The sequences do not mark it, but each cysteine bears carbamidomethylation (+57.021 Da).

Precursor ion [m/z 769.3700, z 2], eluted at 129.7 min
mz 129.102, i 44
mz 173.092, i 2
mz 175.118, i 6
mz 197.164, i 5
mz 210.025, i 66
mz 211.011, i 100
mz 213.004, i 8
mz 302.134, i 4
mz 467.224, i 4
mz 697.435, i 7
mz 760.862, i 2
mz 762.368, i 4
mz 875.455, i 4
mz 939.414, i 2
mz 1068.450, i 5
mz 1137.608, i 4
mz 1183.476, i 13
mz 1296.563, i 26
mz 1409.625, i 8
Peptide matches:
- KLLDELDEDYER	99%
Modifications: none
Calculated monoisotopic mass: 1536.7308 Da
Mass error: -3.5 ppm
Bonds covered: 7 of 11
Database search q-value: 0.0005
Species: Pseudomonas putida
Measured neutral mass: 1536.725 Da
Order taken from the database: L6-D9, Y10-E11
Annotated peaks: 175.118 y_1, 467.224 y_3, 760.862 p-NH3 2+, 939.414 y_7, 1068.450 y_8, 1183.476 y_9, 1296.563 y_10, 1409.625 y_11

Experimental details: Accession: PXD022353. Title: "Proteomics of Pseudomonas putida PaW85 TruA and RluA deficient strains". The biological source of the sample is Pseudomonas putida KT2440. Sample details: strain: PaW85 (KT2440 isogenic); material: whole cells; genotype: rluA deletion; medium: M9 glucose + casamino acids; time: mid-log phase. The protein sample was treated with trypsin for digestion. Spectra were acquired on LTQ Orbitrap XL.